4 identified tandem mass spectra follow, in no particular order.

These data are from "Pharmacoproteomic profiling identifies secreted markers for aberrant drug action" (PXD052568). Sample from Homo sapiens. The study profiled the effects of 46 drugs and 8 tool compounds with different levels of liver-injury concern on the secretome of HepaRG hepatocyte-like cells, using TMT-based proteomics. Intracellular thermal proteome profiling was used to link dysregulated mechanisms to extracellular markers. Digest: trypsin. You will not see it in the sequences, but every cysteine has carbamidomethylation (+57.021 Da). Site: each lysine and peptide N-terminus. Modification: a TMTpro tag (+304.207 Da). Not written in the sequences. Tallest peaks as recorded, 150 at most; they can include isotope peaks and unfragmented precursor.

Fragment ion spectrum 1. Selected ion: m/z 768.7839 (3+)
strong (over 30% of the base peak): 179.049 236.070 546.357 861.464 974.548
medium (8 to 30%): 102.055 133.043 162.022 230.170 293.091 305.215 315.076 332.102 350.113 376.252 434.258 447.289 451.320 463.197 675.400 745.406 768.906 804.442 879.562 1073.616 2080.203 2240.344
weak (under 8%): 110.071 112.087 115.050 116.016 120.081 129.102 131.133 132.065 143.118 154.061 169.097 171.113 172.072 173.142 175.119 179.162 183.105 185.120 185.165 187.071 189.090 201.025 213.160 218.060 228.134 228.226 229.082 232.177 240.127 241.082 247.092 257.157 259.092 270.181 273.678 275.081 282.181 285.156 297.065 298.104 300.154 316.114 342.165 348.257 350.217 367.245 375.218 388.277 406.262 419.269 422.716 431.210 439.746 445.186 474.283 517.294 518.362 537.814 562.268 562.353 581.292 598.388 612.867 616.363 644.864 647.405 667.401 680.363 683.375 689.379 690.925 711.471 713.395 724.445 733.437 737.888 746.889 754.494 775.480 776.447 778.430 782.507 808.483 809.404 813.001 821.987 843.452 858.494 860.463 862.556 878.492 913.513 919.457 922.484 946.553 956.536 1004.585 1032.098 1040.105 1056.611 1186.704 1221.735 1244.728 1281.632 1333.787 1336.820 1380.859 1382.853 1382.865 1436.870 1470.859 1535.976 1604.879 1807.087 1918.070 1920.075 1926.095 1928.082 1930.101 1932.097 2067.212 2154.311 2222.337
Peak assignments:
mz,ion
451.320,y1+ +K
598.388,y2+ +F
711.471,y3+ +L
782.507,y4+ +A
879.562,y5+ +P
1382.865,y9+
813.001,y11++ +EL
434.258,b1+ +E
581.292,b2+ +M[Oxidation]
680.363,b3+ +V
809.404,b4+ +E
922.484,b5+ +L
644.864,b8++ +PLR
713.395,b9++ +H
1807.087,y13-CH4SO+
517.294,b2-CH4SO+
616.363,b3-CH4SO+
745.406,b4-CH4SO+
858.494,b5-CH4SO+
406.262,a1+
102.055,Imm-E
110.071,Imm-H
112.087,Imm-R-NH3
120.081,Imm-F
305.215,cleaved tag
131.133,reporter ion
First choice: EM[Oxidation]VELPLRHPALFK
ID confidence: 0.90

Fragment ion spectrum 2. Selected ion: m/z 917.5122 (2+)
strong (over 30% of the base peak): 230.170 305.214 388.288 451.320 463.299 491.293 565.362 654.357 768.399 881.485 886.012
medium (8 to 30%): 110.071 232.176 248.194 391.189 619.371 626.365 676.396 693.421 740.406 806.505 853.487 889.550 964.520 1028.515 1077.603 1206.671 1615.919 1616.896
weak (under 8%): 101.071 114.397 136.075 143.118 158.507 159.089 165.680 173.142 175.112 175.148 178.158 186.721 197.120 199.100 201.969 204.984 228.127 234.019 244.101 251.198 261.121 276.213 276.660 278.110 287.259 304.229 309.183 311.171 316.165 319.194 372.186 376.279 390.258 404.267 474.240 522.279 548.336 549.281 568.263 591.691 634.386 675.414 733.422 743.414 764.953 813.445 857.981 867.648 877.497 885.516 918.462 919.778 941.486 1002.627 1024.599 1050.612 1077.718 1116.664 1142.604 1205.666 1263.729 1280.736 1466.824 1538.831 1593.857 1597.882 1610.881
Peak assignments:
mz,ion
451.320,y1+ +K
565.362,y2+ +N
693.421,y3+ +Q
806.505,y4+ +I
491.293,b1+ +W
654.357,b2+ +Y
768.399,b3+ +N
881.485,b4+ +L
1028.515,b5+ +M[Oxidation]
548.336,y2-NH3+
675.414,y3-H2O+
676.396,y3-NH3+
1002.627,y6-CH4SO+
1116.664,y7-CH4SO+
964.520,b5-CH4SO+
1077.603,b6-CH4SO+
1205.666,b7-CH4SO+
463.299,a1+
626.365,a2+
740.406,a3+
853.487,a4+
885.516,precursor-CH4SO++
101.071,Imm-Q
136.075,Imm-Y
159.089,Imm-W
305.214,cleaved tag
First choice: WYNLM[Oxidation]IQNK
ID confidence: 0.99

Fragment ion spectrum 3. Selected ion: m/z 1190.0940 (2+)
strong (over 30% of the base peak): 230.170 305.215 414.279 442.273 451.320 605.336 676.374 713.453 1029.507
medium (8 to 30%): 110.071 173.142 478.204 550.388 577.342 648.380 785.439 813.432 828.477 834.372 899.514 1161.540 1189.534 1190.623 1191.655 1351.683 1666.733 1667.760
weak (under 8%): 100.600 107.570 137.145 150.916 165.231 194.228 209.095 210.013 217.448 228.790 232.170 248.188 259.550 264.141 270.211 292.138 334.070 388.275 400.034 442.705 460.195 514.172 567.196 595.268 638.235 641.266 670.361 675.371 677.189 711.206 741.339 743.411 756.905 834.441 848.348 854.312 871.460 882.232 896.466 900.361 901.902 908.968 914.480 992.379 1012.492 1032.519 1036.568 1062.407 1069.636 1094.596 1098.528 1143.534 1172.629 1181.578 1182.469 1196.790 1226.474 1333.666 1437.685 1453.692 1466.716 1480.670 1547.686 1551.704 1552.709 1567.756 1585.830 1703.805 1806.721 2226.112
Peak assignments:
mz,ion
451.320,y1+ +K
550.388,y2+ +V
713.453,y3+ +Y
828.477,y4+ +D
899.514,y5+ +A
1036.568,y6+ +H
1703.805,y12+
442.273,b1+ +H
605.336,b2+ +Y
676.374,b3+ +A
813.432,b4+ +H
914.480,b5+ +T
1029.507,b6+ +D
595.268,b7++ +C
1480.670,b10+ +PGH
1551.704,b11+ +A
1666.733,b12+ +D
1172.629,y8-H2O+
896.466,b5-H2O+
414.279,a1+
577.342,a2+
648.380,a3+
785.439,a4+
1181.578,precursor-NH3++
292.138,int PGH
478.204,int PGHAD
514.172,int HTDC
641.266,int PGHADY
110.071,Imm-H
305.215,cleaved tag
1552.709,b11+ M+1
First choice: HYAHTDCPGHADYVK
ID confidence: 0.99

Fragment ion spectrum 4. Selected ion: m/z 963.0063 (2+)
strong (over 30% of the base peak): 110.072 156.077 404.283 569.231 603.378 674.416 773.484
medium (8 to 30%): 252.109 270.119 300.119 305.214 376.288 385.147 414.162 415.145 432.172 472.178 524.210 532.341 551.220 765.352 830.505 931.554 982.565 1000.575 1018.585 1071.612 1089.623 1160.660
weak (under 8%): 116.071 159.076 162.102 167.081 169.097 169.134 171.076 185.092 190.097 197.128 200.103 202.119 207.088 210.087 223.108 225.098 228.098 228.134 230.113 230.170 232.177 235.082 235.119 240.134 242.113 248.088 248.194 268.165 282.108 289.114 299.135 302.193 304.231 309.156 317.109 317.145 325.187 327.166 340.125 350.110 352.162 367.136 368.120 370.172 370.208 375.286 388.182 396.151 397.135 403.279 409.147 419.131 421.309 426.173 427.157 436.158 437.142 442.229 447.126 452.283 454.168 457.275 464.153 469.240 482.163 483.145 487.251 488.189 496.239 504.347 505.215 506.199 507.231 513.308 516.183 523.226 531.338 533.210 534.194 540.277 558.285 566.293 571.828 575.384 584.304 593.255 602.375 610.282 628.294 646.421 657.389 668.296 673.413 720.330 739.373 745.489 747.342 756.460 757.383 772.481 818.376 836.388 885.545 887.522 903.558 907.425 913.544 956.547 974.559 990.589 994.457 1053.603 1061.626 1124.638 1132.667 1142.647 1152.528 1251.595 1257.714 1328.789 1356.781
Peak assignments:
mz,ion
156.077,y1+ +H
270.119,y2+ +N
385.147,y3+ +D
472.178,y4+ +S
569.231,y5+ +P
668.296,y6+ +V
765.352,y7+ +P
836.388,y8+ +A
907.425,y9+ +A
994.457,y10+ +S
1152.528,y12+ +GT
1251.595,y13+ +V
404.283,b1+ +V
532.341,b2+ +Q
603.378,b3+ +A
674.416,b4+ +A
773.484,b5+ +V
830.505,b6+ +G
931.554,b7+ +T
1018.585,b8+ +S
1089.623,b9+ +A
1160.660,b10+ +A
1257.714,b11+ +P
1356.781,b12+ +V
252.109,y2-H2O+
367.136,y3-H2O+
368.120,y3-NH3+
454.168,y4-H2O+
551.220,y5-H2O+
747.342,y7-H2O+
818.376,y8-H2O+
657.389,b4-NH3+
756.460,b5-NH3+
913.544,b7-H2O+
1000.575,b8-H2O+
1071.612,b9-H2O+
1142.647,b10-H2O+
376.288,a1+
504.347,a2+
575.384,a3+
646.421,a4+
745.489,a5+
903.558,a7+
990.589,a8+
1061.626,a9+
1132.667,a10+
1328.789,a12+
159.076,int GT
167.081,int PS-H2O
169.097,int AP
169.134,int PV-CO
185.092,int PS
197.128,int PV
200.103,int QA
228.134,int AVG
230.113,int SAA
240.134,int AAP
268.165,int APV
282.108,int PSD-H2O
300.119,int PSD
317.109,int SDN
317.145,int GTSA
327.166,int SAAP
370.208,int QAAV
414.162,int PSDN
496.239,int PVPSD
610.282,int PVPSDN
110.072,Imm-H
305.214,cleaved tag
First choice: VQAAVGTSAAPVPSDNH
ID confidence: 0.99